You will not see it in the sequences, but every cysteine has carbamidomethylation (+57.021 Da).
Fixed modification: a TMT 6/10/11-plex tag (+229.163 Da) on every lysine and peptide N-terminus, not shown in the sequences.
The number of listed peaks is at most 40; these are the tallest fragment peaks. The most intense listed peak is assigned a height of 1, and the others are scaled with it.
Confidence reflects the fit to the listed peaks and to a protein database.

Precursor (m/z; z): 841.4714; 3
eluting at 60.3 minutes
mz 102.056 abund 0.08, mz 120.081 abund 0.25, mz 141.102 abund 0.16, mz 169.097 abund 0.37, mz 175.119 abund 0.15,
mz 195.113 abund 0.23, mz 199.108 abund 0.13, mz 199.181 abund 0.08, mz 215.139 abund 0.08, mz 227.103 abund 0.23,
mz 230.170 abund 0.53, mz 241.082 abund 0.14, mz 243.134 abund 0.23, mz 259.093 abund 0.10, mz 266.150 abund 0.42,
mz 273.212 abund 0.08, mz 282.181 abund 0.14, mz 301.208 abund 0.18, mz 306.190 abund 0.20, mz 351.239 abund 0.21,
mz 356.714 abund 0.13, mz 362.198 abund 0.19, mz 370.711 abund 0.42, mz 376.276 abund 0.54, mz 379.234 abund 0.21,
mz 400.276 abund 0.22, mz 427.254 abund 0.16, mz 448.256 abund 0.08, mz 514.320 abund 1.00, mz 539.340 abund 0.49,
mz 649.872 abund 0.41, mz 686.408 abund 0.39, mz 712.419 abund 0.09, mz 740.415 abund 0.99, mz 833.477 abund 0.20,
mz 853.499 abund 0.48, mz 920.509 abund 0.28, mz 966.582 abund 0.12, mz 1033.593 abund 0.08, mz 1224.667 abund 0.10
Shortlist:
  AVNPELLEEPPALSFFYK, high
Modifications: only the fixed ones
Monoisotopic mass: 2521.3874 Da
Cleavages seen: 13 of 17
Neutral mass: 2521.392 Da
Residues whose order the peaks leave open: P4-E5, P10-A12
Labelled peaks:
- b3, 514.32
- b5, 740.42
- y1, 376.28
- intact tag, 230.17
- y2, 539.34
- b6, 853.50
- int PPA, 266.15
- y9 2+, 649.87
- y3, 686.41
- int PA, 169.10
- y5, 920.51
- F immonium, 120.08
- int PP, 195.11
- int EL, 243.13
- int PE, 227.10
- b2, 400.28
- int PPAL, 379.23
- y4, 833.48
- b1, 301.21
- int PA-CO, 141.10
- int PAL, 282.18
- int EE-H2O, 241.08
- int PE-CO, 199.11
- b7, 966.58
- b9, 1224.67
- int EE, 259.09
- a5, 712.42
- int EL-CO, 215.14
- a1, 273.21
- y6, 1033.59
- E immonium, 102.06

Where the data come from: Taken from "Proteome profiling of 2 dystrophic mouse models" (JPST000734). The biological source of the sample is Mus musculus. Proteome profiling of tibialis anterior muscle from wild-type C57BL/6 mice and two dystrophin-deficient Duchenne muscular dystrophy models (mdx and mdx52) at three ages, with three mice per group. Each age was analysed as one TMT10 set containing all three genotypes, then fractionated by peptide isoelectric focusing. Recorded for this sample: strain: C57BL/6 background; material: tibialis anterior muscle; health: mixed: healthy and Duchenne muscular dystrophy models; time: 16 weeks of age; multiplexed genotypes: wild type, mdx, mdx52 (3 mice each); fraction: IEF fraction 38. Proteolysis: trypsin. Which instrument and fragmentation? Q Exactive and HCD.